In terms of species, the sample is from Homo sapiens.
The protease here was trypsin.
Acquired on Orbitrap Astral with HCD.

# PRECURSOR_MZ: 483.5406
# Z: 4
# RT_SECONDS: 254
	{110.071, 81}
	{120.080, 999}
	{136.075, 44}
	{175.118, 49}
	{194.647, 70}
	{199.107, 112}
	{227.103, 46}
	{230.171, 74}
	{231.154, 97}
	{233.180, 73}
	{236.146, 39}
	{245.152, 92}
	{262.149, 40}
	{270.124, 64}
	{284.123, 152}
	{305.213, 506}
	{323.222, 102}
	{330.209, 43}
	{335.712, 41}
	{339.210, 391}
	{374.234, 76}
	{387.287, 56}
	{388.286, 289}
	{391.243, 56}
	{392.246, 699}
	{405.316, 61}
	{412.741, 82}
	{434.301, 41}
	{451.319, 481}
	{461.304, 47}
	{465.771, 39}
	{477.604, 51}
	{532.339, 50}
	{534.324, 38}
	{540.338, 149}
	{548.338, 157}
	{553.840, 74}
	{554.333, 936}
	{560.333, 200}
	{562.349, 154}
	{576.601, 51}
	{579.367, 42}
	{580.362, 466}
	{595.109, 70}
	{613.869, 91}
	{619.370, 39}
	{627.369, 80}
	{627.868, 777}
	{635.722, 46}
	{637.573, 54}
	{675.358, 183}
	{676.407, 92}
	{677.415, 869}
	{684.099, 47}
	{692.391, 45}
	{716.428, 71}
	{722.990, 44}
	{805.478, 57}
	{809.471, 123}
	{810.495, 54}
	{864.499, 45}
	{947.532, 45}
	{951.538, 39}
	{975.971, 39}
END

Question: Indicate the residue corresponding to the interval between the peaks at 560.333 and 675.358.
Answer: The match is aspartate (D): gap 115.025, residue mass 115.027.

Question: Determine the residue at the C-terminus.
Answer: Lysine, K.

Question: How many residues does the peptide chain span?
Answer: A total of 9 residues.

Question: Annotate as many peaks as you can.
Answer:
- 120.080: immonium F
- 199.107: int(PE-CO)
- 227.103: int(PE)
- 284.123: int(PAD)
- 305.213: intact tag
- 330.209: y3-H2O^2
- 339.210: y3^2
- 392.246: b1
- 412.741: y4^2
- 451.319: y1
- 461.304: a2
- 532.339: a3
- 548.338: int(DK[TMTpro])
- 554.333: b5^2
- 560.333: b3
- 562.349: y2-H2O
- 580.362: y2
- 619.370: int(ADK[TMTpro])
- 627.868: b6^2
- 675.358: b4
- 677.415: y3
- 716.428: int(PADK[TMTpro])

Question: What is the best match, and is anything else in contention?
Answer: {"[TMTpro]-SPADK[TMTpro]FPEK[TMTpro]": 0.99}